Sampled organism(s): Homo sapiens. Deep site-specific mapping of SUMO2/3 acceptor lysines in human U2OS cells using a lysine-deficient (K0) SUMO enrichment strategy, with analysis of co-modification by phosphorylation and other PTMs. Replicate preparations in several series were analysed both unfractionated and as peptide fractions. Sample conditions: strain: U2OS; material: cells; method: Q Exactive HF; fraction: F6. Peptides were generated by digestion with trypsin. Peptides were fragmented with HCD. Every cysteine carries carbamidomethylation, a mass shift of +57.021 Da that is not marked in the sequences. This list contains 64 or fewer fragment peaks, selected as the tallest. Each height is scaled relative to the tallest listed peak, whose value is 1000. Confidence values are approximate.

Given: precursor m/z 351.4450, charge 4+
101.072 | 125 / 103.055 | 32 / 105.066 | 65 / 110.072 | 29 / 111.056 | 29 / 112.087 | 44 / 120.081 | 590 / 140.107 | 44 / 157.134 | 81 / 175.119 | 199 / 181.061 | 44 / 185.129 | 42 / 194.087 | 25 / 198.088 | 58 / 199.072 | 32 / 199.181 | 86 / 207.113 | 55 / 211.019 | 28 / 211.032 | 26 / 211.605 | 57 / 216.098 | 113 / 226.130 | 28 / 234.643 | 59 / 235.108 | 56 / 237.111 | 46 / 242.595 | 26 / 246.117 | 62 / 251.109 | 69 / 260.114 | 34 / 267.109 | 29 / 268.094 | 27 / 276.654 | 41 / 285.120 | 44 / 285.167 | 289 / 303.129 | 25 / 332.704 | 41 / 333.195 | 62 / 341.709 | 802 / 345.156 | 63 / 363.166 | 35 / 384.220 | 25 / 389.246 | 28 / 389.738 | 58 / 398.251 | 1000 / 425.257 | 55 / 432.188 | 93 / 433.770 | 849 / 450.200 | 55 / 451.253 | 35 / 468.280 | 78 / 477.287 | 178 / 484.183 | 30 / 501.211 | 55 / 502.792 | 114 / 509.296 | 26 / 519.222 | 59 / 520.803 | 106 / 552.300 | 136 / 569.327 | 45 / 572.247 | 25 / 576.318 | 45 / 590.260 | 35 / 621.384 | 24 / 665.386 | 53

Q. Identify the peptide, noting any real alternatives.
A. FSQSSALITHRR
Match confidence: 99%
Competing matches: none

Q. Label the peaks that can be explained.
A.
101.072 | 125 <imm Q> / 103.055 | 32 <none> / 105.066 | 65 <none> / 110.072 | 29 <imm H> / 111.056 | 29 <none> / 112.087 | 44 <imm R-NH3> / 120.081 | 590 <imm F> / 140.107 | 44 <none> / 157.134 | 81 <internal AL-CO> / 175.119 | 199 <y1> / 181.061 | 44 <none> / 185.129 | 42 <internal AL> / 194.087 | 25 <none> / 198.088 | 58 <internal SQ-H2O> / 199.072 | 32 <none> / 199.181 | 86 <none> / 207.113 | 55 <a2> / 211.019 | 28 <none> / 211.032 | 26 <none> / 211.605 | 57 <none> / 216.098 | 113 <internal SQ> / 226.130 | 28 <y3-NH3^2> / 234.643 | 59 <y3^2> / 235.108 | 56 <b2> / 237.111 | 46 <none> / 242.595 | 26 <none> / 246.117 | 62 <none> / 251.109 | 69 <none> / 260.114 | 34 <none> / 267.109 | 29 <none> / 268.094 | 27 <none> / 276.654 | 41 <y4-NH3^2> / 285.120 | 44 <internal SQS-H2O> / 285.167 | 289 <y4^2> / 303.129 | 25 <internal SQS> / 332.704 | 41 <y5-H2O^2> / 333.195 | 62 <y5-NH3^2> / 341.709 | 802 <y5^2> / 345.156 | 63 <b3-H2O> / 363.166 | 35 <b3> / 384.220 | 25 <none> / 389.246 | 28 <y6-H2O^2> / 389.738 | 58 <y6-NH3^2> / 398.251 | 1000 <y6^2> / 425.257 | 55 <y7-NH3^2> / 432.188 | 93 <b4-H2O> / 433.770 | 849 <y7^2> / 450.200 | 55 <b4> / 451.253 | 35 <y3-NH3> / 468.280 | 78 <y3> / 477.287 | 178 <y8^2> / 484.183 | 30 <none> / 501.211 | 55 <none> / 502.792 | 114 <none> / 509.296 | 26 <none> / 519.222 | 59 <b5-H2O> / 520.803 | 106 <y9^2> / 552.300 | 136 <y4-NH3> / 569.327 | 45 <y4> / 572.247 | 25 <none> / 576.318 | 45 <y10-NH3^2> / 590.260 | 35 <b6-H2O> / 621.384 | 24 <none> / 665.386 | 53 <y5-NH3>